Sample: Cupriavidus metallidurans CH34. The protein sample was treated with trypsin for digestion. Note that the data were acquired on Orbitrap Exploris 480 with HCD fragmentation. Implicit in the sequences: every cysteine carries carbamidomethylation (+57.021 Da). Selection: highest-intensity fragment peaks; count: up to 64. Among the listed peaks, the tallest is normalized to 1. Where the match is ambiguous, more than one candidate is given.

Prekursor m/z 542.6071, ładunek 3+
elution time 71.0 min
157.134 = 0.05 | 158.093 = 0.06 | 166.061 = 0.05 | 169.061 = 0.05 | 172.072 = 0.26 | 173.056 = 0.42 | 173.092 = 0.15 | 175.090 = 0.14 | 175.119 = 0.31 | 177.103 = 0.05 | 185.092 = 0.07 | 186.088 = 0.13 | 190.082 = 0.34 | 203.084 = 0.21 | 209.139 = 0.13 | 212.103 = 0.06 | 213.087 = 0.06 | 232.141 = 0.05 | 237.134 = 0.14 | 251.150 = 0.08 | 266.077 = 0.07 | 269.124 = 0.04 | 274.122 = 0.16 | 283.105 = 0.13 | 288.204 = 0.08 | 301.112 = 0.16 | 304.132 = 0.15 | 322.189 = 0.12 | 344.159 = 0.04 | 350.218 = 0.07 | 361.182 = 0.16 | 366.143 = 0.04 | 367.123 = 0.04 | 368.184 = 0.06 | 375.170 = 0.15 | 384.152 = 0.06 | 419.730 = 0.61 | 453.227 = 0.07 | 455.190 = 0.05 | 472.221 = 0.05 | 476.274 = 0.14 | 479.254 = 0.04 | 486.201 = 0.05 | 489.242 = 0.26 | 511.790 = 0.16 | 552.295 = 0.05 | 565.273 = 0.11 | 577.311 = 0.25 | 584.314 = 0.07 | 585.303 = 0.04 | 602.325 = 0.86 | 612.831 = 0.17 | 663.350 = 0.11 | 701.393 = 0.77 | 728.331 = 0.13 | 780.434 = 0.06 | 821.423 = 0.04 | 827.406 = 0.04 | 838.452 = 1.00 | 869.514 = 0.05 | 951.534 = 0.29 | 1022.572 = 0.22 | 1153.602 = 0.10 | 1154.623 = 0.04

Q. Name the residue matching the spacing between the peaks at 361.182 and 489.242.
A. Measured gap 128.060 versus residue mass 128.059: a match to glutamine (Q).

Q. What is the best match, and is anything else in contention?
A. DGQTAMAIHVLQGER (confident, 99%)

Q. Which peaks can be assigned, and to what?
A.
158.093 → y(1)-NH3
173.056 → b(2)
173.092 → internal TA
175.090 → internal AM-CO
175.119 → y(1)
186.088 → internal GQ
203.084 → internal AM
209.139 → internal HV-CO
237.134 → internal HV
251.150 → internal IH
274.122 → internal AMA
283.105 → b(3)-H2O
301.112 → b(3)
304.132 → internal TAM
322.189 → internal AIH
344.159 → y(3)-NH3
350.218 → internal IHV
361.182 → y(3)
375.170 → internal TAMA
384.152 → b(4)-H2O
419.730 → y(7) 2+
453.227 → internal MAIH
455.190 → b(5)-H2O
476.274 → y(8) 2+
489.242 → y(4)
511.790 → y(9) 2+
577.311 → y(10) 2+
584.314 → y(5)-H2O
585.303 → y(5)-NH3
602.325 → y(5)
612.831 → y(11) 2+
663.350 → y(12) 2+
701.393 → y(6)
821.423 → y(7)-NH3
838.452 → y(7)
951.534 → y(8)
1022.572 → y(9)

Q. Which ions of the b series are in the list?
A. b2 and b3.